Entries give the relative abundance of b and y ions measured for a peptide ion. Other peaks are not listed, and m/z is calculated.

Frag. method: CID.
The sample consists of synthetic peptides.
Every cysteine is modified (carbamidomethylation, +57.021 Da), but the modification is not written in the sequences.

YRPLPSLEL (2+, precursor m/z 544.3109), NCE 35
261.145 4 y2
320.172 9 b2
374.229 2 y3
414.242 4 b7^2
461.261 1 y4
478.764 100 b8^2
530.309 18 b4
558.313 13 y5
714.393 4 b6
768.450 11 y7
827.477 22 b7
956.520 13 b8

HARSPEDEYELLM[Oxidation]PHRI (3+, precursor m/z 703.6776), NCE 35
226.622 3 b4^2
261.661 2 y4^2
288.203 7 y2
335.179 2 y5^2
339.670 1 b6^2
391.721 21 y6^2
397.183 15 b7^2
425.262 6 y3
448.263 4 y7^2
452.236 3 b4
461.704 15 b8^2
512.784 4 y8^2
522.315 88 y4
543.236 16 b9^2
549.289 3 b5
594.316 8 y9^2
607.757 84 b10^2
658.837 12 y10^2
664.299 54 b11^2
669.350 42 y5
678.332 8 b6
716.350 3 y11^2
720.841 30 b12^2
780.872 3 y12^2
782.434 25 y6
793.359 10 b7
794.359 100 b13^2
829.398 2 y13^2
842.885 3 b14^2
872.914 2 y14^2
895.518 12 y7
911.415 25 b15^2
922.401 10 b8
950.965 3 y15^2
986.483 6 y16^2
989.465 3 b16^2
1024.561 9 y8
1085.465 4 b9
1187.624 1 y9
1214.507 9 b10
1327.591 4 b11
1440.675 1 b12
1587.711 1 b13

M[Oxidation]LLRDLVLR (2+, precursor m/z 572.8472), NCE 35
500.355 100 y4
645.339 60 b5
857.491 20 b7
970.575 40 b8

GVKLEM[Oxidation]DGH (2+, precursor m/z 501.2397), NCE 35
156.077 22 y1
157.097 2 b2
213.098 24 y2
285.192 7 b3
328.125 6 y3
395.194 4 b7^2
398.276 33 b4
423.195 100 y7^2
423.705 62 b8^2
472.729 20 y8^2
475.161 27 y4
527.319 14 b5
604.203 44 y5
674.354 40 b6
717.287 87 y6
789.381 31 b7
845.382 24 y7
846.403 30 b8

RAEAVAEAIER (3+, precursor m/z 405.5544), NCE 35
175.119 13 y1
209.126 6 y3^2
244.645 18 y4^2
264.150 16 b5^2
299.669 47 b6^2
304.162 43 y2
309.166 23 y5^2
344.685 70 y6^2
357.188 2 b3
364.190 75 b7^2
394.219 4 y7^2
399.709 1 b8^2
417.246 99 y3
428.225 26 b4
456.251 47 b9^2
488.283 79 y4
520.772 16 b10^2
527.294 100 b5
529.777 4 y10^2
598.331 45 b6
617.325 38 y5
688.362 20 y6
727.373 33 b7
798.410 11 b8

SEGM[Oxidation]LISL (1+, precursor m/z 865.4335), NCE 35
421.139 4 b4
445.302 2 y4
534.223 11 b5
592.337 1 y5
647.307 100 b6
649.359 11 y6
734.339 29 b7

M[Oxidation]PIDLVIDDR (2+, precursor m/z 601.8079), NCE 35
175.119 9 y1
245.095 16 b2
290.146 82 y2
358.180 43 b3
405.173 36 y3
473.206 30 b4
479.764 5 y8^2
518.257 80 y4
528.290 20 y9^2
586.291 27 b5
617.325 73 y5
685.359 30 b6
730.409 39 y6
798.443 11 b7
845.436 100 y7
913.470 64 b8
958.520 50 y8
1028.497 11 b9
1055.573 18 y9

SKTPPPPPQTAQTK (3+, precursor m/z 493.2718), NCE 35
216.134 13 b2
256.147 13 b5^2
304.674 89 b6^2
317.182 10 b3
353.200 93 b7^2
376.219 2 y3
387.211 7 y7^2
401.727 6 b8^2
414.235 9 b4
435.738 32 y8^2
447.256 6 y4
465.756 16 b9^2
484.264 20 y9^2
511.287 22 b5
516.280 5 b10^2
532.790 22 y10^2
548.304 18 y5
551.798 2 b11^2
581.317 36 y11^2
608.340 17 b6
615.828 2 b12^2
631.841 45 y12^2
666.351 3 b13^2
676.362 10 y6
705.393 2 b7
773.415 100 y7
870.468 37 y8
967.521 2 y9

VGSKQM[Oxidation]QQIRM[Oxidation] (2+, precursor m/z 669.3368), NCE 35
322.154 25 y2
372.224 10 b4
435.238 16 y3
500.283 22 b5
508.763 2 b9^2
547.776 25 y8^2
563.297 22 y4
586.814 100 b10^2
591.292 37 y9^2
619.803 53 y10^2
647.318 41 b6
691.356 10 y5
775.377 14 b7
838.391 31 y6
903.435 22 b8
966.450 55 y7
1016.519 39 b9
1172.620 4 b10

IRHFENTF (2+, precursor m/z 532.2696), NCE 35
166.086 2 y1
267.134 8 y2
270.192 10 b2
342.185 2 b5^2
381.177 4 y3
399.206 31 b6^2
407.251 10 b3
449.730 100 b7^2
475.728 9 y7^2
510.219 8 y4
554.320 15 b4
657.288 5 y5
683.362 26 b5
794.347 14 y6
797.405 19 b6
898.453 5 b7
950.448 1 y7

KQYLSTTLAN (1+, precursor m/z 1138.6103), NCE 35
533.308 7 b4
606.309 1 y6
620.340 4 b5
719.393 2 y7
721.388 8 b6
822.436 15 b7
882.457 5 y8
935.520 66 b8
1006.557 100 b9
1010.515 4 y9

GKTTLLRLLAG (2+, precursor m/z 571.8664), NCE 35
186.124 13 b2
251.155 1 b5^2
260.160 2 y3
287.171 5 b3
373.245 3 y4
385.748 4 b7^2
388.219 4 b4
428.784 3 y8^2
442.290 13 b8^2
479.308 3 y9^2
498.832 90 b9^2
501.303 17 b5
529.346 25 y5
534.350 100 b10^2
543.356 6 y10^2
614.387 11 b6
642.430 41 y6
755.514 18 y7
770.488 14 b7
856.561 34 y8
883.572 12 b8
957.609 55 y9
996.656 12 b9